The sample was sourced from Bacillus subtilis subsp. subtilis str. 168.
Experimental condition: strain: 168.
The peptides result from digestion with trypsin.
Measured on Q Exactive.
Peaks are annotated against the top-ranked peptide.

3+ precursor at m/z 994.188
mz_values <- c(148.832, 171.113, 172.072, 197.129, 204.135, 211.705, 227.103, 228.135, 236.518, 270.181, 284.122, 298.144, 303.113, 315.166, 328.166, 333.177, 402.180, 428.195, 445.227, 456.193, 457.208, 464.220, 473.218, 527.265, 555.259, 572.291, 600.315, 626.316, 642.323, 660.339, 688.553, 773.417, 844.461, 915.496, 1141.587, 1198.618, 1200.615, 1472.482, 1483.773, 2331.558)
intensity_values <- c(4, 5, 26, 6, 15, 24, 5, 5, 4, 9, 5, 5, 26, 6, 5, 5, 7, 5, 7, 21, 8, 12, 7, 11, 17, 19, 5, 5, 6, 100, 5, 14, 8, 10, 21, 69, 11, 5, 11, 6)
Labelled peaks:
204.135,y2
333.177,y3
464.220,y4
660.339,y6
773.417,y7
844.461,y8
915.496,y9
1141.587,y11
1198.618,y12
172.072,b2
303.113,b3
402.180,b4
473.218,b5
572.291,b6
315.166,y3-H2O
642.323,y6-H2O
456.193,b5-NH3
555.259,b6-NH3
445.227,a5
171.113,int VA
197.129,int PV
227.103,int PE
228.135,int NI
270.181,int VAV
284.122,int GPE
Top hit: GNMVAVVTDGTAVLGLGNIGPEAALPVMEGK
Reliability: very likely, 90%
Other possibilities: none found
Molecular formula: C129H218N34O42S2
Calculated monoisotopic mass: 2979.5409 Da
Explained intensity: 79%
Backbone bonds with an ion: 14 of 30
Protein match: Bifunctional malic/malolactic enzyme (ytsJ, O34962)
Measured neutral mass: 2979.542 Da